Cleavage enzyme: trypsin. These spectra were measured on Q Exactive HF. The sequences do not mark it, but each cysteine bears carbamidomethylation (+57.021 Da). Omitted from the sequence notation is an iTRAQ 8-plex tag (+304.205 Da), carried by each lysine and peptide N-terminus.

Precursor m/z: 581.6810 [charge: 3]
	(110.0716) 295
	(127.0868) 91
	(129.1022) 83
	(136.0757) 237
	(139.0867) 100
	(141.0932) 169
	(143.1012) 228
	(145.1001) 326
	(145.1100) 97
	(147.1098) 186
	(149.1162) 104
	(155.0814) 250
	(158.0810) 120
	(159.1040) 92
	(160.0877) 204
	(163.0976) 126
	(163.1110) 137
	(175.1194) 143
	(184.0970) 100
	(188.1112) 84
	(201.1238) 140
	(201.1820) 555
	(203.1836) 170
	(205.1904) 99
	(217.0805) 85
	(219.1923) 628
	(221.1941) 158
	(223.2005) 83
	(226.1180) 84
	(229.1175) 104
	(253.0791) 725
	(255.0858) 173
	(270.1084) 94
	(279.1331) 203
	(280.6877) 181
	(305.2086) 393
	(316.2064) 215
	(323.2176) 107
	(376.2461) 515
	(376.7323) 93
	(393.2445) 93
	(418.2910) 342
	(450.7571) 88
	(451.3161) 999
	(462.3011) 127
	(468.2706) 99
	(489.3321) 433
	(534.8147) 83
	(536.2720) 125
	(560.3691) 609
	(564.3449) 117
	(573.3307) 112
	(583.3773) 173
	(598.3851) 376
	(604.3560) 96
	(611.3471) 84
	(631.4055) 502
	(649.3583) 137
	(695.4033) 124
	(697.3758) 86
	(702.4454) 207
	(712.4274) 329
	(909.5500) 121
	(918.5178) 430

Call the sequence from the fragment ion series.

At charge 3+, a precursor m/z of 581.6810 gives a neutral mass of 1742.021 Da.

y-ion series, C-terminus onward, starting at 19.018 (water plus a proton):
y1 451.3161: +432.2983 = K(+304.21)
y2 598.3851: +147.0690 = F
y3 712.4274: +114.0423 = N
Going from the last y ion to the whole peptide (MH+): 1030.60 = residues not identified by this step

Start at 1.007 (a proton) and follow the b series from the N-terminus:
b1 376.2461: +375.2388 = A with the terminal +304.21
b2 489.3321: +113.0860 = L/I
b3 560.3691: +71.0370 = A
b4 631.4055: +71.0364 = A
b5 702.4454: +71.0399 = A
b7 918.5178: +216.0724 = a gap that may be D + T, or E + S (this step gives no order)

Joining the ladders at b 918.5178 and y 712.4274: 113.09 = L/I

Reading, N- to C-terminus: ALAAA[216.0724 Da]LNFK (unresolved stretches are given as masses). Mass does not tell L from I, so L stands for either.

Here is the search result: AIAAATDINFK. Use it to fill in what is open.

216.0724 = TD (calculated 216.075)
The peptide's calculated mass is 1742.019 Da.

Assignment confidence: 99%
Ions assigned:
376.2461,b1
451.3161,y1
489.3321,b2
560.3691,b3
598.3851,y2
631.4055,b4
695.4033,y3-17
702.4454,b5
712.4274,y3
918.5178,b7